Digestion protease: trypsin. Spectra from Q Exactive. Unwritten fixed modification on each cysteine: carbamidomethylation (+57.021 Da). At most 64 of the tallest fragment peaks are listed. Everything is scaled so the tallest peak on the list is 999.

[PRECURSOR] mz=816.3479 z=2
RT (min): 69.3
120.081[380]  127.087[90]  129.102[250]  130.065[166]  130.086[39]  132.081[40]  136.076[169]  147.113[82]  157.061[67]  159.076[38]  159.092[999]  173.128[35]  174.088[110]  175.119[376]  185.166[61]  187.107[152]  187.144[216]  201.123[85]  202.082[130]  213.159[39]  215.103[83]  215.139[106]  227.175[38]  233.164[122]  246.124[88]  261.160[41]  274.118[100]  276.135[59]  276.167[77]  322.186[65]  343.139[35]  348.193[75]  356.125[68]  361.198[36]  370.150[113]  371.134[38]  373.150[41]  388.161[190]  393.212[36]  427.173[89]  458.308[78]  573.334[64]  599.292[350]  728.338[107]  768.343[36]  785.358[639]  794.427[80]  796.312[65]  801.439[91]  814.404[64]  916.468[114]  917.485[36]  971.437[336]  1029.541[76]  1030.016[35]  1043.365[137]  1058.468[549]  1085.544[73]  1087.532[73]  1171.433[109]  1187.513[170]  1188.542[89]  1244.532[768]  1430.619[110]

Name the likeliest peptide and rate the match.
NSWGESWGEGGYFR (confident)

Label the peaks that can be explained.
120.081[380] [F immonium]  127.087[90] [?]  129.102[250] [?]  130.065[166] [?]  130.086[39] [?]  132.081[40] [?]  136.076[169] [Y immonium]  147.113[82] [?]  157.061[67] [?]  159.076[38] [?]  159.092[999] [W immonium]  173.128[35] [?]  174.088[110] [a2]  175.119[376] [y1]  185.166[61] [?]  187.107[152] [?]  187.144[216] [?]  201.123[85] [?]  202.082[130] [b2]  213.159[39] [?]  215.103[83] [?]  215.139[106] [?]  227.175[38] [?]  233.164[122] [?]  246.124[88] [SW-28 internal]  261.160[41] [?]  274.118[100] [SW internal]  276.135[59] [?]  276.167[77] [?]  322.186[65] [y2]  343.139[35] [?]  348.193[75] [?]  356.125[68] [?]  361.198[36] [?]  370.150[113] [b3-18]  371.134[38] [b3-17]  373.150[41] [WGE internal]  388.161[190] [b3]  393.212[36] [?]  427.173[89] [b4-18]  458.308[78] [?]  573.334[64] [?]  599.292[350] [y5]  728.338[107] [y6]  768.343[36] [?]  785.358[639] [y7]  794.427[80] [?]  796.312[65] [?]  801.439[91] [?]  814.404[64] [?]  916.468[114] [?]  917.485[36] [?]  971.437[336] [y8]  1029.541[76] [?]  1030.016[35] [?]  1043.365[137] [?]  1058.468[549] [y9]  1085.544[73] [?]  1087.532[73] [?]  1171.433[109] [?]  1187.513[170] [y10]  1188.542[89] [?]  1244.532[768] [y11]  1430.619[110] [y12]

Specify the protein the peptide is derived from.
Dipeptidyl peptidase 1 (DPMN_120443, A0A9D4JS42), residues 432 to 445; number of other genes with the same peptide: 1.

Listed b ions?
b2 and b3.

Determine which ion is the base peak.
The ion at m/z 159.092 is W immonium, corresponding to the immonium ion of tryptophan.

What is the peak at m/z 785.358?
m/z 785.358 is assigned as y7, that is, the last 7 residues (GEGGYFR), charge 1+.